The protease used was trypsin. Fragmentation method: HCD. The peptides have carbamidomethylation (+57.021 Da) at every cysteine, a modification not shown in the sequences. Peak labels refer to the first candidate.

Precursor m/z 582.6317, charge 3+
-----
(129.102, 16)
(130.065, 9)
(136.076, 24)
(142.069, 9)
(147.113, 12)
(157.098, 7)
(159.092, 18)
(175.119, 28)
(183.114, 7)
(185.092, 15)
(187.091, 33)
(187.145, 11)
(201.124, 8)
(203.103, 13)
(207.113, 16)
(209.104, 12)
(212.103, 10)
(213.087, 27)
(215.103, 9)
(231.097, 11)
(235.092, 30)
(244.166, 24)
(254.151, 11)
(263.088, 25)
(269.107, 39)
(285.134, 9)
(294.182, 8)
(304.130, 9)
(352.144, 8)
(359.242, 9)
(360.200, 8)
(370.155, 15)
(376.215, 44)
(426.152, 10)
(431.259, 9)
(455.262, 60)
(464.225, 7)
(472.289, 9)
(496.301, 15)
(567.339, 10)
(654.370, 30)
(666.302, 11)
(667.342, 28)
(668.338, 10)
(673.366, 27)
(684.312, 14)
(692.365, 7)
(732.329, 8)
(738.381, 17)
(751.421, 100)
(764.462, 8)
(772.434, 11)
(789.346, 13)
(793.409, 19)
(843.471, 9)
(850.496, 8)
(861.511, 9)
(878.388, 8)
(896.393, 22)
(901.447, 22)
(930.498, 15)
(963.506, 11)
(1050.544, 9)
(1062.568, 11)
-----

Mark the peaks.
175.119: y(1)+
359.242: y(3)+
496.301: y(4)+
567.339: y(5)+
654.370: y(6)+
751.421: y(7)+
376.215: y(7)++
850.496: y(8)+
1062.568: y(10)+
269.107: b(2)+
370.155: b(3)+
684.312: b(6)+
896.393: b(8)+
352.144: b(3)-H2O+
666.302: b(6)-H2O+
878.388: b(8)-H2O+
464.225: internal PSAHA

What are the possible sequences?
MHTINSPDVPSAHAIR
Certainty: high, 99%

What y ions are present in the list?
y1, y3, y4, y5, y6, y7, y8 and y10.

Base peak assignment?
m/z 751.421 is labelled y(7)+, which refers to the last 7 residues (PSAHAIR), charge 1+.